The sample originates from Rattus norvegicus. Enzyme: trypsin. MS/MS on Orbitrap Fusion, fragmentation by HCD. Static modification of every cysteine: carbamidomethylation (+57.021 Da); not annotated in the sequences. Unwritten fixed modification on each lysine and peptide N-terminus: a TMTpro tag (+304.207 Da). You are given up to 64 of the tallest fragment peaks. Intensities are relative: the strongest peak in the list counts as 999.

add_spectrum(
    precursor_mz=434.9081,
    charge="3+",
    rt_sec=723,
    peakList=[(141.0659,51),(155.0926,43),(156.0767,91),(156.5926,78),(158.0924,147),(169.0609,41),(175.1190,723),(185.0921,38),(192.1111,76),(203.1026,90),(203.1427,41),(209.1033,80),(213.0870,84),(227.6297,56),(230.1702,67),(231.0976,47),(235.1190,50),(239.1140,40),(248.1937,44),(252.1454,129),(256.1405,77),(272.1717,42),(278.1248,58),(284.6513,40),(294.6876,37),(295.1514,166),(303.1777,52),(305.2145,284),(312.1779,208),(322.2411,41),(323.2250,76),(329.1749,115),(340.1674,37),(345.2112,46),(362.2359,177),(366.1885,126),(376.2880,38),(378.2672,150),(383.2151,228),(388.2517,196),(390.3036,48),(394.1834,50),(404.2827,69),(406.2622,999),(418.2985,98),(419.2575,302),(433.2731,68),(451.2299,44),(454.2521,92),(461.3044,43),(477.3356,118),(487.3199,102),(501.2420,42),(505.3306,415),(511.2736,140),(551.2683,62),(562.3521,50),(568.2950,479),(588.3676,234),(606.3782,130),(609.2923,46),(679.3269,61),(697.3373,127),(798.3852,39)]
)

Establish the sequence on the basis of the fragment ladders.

The precursor has m/z 434.9081 and charge 3+, which gives a neutral mass of 1301.702 Da.

y ions, from the C-terminus, starting at water plus a proton (19.018):
y1 175.1190: +156.1012 = R
y2 312.1779: +137.0589 = H
y3 383.2151: +71.0372 = A
y4 454.2521: +71.0370 = A
y5 511.2736: +57.0215 = G
y6 568.2950: +57.0214 = G
y7 697.3373: +129.0423 = E
y8 798.3852: +101.0479 = T
Subtracting the last y ion from MH+: 504.32 = a gap that fits L/I + S, or T + V, after taking off the terminal +304.21 (order open)

Here is the b series, read from the N-terminus and starting from a proton (1.007):
b1 406.2622: +405.2549 = T with the terminal +304.21
b2 505.3306: +99.0684 = V
b3 606.3782: +101.0476 = T

The sequence assigned to this spectrum is TVTEGGAAHR, and its computed mass is 1301.701 Da.

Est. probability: 99%
Labelled peaks: 156.5926 y2++, 158.0924 y1-NH3+, 175.1190 y1+, 192.1111 y3++, 203.1026 internal TE-CO, 209.1033 internal AH, 213.0870 internal TE-H2O, 227.6297 y4++, 231.0976 internal TE, 256.1405 y5++, 284.6513 y6++, 295.1514 y2-NH3+, 305.2145 cleaved tag, 312.1779 y2+, 340.1674 y7-H2O++, 366.1885 y3-NH3+, 378.2672 a1+, 383.2151 y3+, 406.2622 b1+, 454.2521 y4+, 477.3356 a2+, 487.3199 b2-H2O+, 505.3306 b2+, 511.2736 y5+, 551.2683 y6-NH3+, 568.2950 y6+, 588.3676 b3-H2O+, 606.3782 b3+, 679.3269 y7-H2O+, 697.3373 y7+, 798.3852 y8+